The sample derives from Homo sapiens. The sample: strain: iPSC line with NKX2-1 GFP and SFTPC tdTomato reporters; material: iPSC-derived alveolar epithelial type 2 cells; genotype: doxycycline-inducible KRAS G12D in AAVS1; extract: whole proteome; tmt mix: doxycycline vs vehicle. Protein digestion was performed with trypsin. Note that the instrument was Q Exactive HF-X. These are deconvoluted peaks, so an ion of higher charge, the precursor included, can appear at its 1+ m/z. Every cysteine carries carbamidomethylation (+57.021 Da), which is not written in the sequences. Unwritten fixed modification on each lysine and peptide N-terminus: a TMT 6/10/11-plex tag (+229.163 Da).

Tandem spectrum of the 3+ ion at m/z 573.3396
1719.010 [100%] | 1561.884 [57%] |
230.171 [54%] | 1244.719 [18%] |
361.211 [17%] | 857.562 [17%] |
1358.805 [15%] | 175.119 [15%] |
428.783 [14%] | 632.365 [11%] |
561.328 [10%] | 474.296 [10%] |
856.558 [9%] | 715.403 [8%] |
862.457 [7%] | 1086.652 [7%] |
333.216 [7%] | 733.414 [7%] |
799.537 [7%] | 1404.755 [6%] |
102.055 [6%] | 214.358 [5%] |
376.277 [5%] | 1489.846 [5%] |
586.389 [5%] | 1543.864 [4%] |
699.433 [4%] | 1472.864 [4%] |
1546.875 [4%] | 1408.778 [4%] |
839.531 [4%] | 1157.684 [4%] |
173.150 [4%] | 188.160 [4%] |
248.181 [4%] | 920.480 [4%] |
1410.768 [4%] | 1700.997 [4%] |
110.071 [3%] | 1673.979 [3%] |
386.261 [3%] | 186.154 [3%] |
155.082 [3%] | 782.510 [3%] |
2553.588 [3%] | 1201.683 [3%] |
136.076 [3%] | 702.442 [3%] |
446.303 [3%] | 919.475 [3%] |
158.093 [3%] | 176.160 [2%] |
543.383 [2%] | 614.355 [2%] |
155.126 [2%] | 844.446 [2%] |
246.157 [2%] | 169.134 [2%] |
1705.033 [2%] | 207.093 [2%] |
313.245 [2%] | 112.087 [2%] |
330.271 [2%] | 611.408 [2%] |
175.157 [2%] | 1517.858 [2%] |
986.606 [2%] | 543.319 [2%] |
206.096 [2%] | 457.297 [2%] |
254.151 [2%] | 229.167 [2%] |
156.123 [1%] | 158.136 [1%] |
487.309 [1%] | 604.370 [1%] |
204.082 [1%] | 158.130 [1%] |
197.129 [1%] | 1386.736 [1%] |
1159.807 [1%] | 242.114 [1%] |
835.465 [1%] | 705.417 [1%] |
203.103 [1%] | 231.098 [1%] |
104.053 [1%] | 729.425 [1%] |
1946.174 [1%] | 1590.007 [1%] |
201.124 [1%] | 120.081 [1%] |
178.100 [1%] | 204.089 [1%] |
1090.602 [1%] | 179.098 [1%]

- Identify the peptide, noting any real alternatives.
  MISATEGPVKAR
Estimated confidence: confident, 99%

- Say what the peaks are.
  230.171 tag ion, 1244.719 y10, 361.211 b1, 175.119 y1, 428.783 y6²⁺, 632.365 b4, 561.328 b3, 474.296 b2, 856.558 y6, 715.403 b5-H2O, 862.457 b6, 1086.652 y8, 333.216 a1, 733.414 b5, 799.537 y5, 102.055 immonium E, 586.389 y3-NH3, 1472.864 b10, 839.531 y6-NH3, 1157.684 y9, 782.510 y5-NH3, 446.303 a2, 919.475 b7, 158.093 y1-NH3, 614.355 b4-H2O, 844.446 b6-H2O, 246.157 y2, 112.087 immonium R-NH3, 611.408 int. GPVK, 543.319 b3-H2O, 254.151 int. GPV, 604.370 a4, 705.417 a5, 104.053 immonium M

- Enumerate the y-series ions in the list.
  y1, y2, y5, y6, y8, y9 and y10.

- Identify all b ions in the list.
  b1, b2, b3, b4, b5, b6, b7 and b10.

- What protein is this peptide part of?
  MTOR-associated protein MEAK7 (MEAK7, Q6P9B6), residues 113 to 124.

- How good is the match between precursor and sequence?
  The calculated m/z is 573.3394, so the error is +0.4 ppm.